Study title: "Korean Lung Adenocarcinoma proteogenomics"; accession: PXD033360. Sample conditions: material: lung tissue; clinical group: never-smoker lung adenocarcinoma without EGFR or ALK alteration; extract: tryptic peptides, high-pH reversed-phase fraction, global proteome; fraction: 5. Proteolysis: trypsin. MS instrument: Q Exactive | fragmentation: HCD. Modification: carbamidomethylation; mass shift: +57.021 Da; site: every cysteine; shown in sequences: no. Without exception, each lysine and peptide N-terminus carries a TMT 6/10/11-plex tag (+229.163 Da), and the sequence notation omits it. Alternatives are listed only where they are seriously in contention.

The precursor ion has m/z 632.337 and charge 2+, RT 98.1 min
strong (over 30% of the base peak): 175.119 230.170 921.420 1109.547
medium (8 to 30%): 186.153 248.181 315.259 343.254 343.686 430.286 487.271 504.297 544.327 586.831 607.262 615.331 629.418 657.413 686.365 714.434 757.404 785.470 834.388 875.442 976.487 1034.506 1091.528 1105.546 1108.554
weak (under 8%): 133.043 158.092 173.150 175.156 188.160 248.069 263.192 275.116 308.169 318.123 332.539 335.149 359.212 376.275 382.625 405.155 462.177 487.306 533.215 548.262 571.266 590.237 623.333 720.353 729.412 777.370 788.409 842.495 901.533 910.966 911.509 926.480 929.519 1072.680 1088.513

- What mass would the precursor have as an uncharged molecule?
  1262.659 Da = 2 × (m/z − 1.00728).

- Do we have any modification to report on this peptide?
  Nope.

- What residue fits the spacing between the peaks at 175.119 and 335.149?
  A residue mass of 160.031, that of cysteine (C) with carbamidomethylation, matches the observed gap of 160.030.

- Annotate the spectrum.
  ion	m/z
y1 +R	175.119
y2 +C	335.149
y6	607.262
y7 +L	720.353
y8 +G	777.370
y9 +G	834.388
y10 +S	921.420
b1 +L	343.254
b2 +S	430.286
b3 +G	487.306
b4 +G	544.327
b5 +L	657.413
b6 +G	714.434
b7 +A	785.470
b8 +G	842.495
b9 +S	929.519
y1-17	158.092
y2-17	318.123
y3-17	405.155
y4-17	462.177
y5-17	533.215
y6-17	590.237
b9-18	911.509
a1	315.259
a5	629.418
a9	901.533
precursor-18^2+	623.333
Imm-C(cam)	133.043
tag ion	230.170

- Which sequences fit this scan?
  LSGGLGAGSCR
Est. probability: 99%

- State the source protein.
  Keratin, type I cytoskeletal 17 (KRT17, Q04695), residues 31 to 41.

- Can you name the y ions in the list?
  y1, y2, y6, y7, y8, y9 and y10.